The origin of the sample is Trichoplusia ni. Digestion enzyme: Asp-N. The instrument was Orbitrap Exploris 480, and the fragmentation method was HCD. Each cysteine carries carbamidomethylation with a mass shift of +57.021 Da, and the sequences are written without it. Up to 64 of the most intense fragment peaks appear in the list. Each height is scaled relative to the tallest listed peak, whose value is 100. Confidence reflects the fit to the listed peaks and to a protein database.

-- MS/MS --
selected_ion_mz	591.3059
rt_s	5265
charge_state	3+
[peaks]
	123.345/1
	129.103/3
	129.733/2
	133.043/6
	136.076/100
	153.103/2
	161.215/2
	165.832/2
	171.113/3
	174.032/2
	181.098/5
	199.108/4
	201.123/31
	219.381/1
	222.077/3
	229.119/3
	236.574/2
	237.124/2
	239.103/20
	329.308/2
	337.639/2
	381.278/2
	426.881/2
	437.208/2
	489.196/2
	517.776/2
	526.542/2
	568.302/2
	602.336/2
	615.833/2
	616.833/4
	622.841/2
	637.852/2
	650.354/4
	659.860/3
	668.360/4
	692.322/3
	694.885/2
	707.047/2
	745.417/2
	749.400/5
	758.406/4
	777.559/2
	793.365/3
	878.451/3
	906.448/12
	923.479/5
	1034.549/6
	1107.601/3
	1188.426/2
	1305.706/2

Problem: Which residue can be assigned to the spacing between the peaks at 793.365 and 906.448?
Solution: Here the gap is 113.083, a match for leucine or isoleucine (L/I) with its residue mass of 113.084.

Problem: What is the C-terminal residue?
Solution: Residue: glycine (G).

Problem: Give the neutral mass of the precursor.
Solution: The neutral mass is 1770.896 Da, from (m/z − 1.00728) × 3.

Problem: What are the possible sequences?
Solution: {"DICFRTLKLSTPTYG": 0.99}

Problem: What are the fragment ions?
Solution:
133.043	Imm-C(cam)
136.076	Imm-Y
171.113	TP-CO internal
181.098	TP-H2O internal
199.108	TP internal
201.123	a2
229.119	b2
239.103	y2
437.208	y4
517.776	b8++
668.360	b11++
692.322	b5
758.406	b13-H2O++
793.365	b6
906.448	b7
1034.549	b8

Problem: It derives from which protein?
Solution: Tubulin beta chain (LOC113494443, A0A7E5VK44), residues 209 to 223 (other genes whose proteins hold it: 1).

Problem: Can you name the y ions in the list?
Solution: y2 and y4.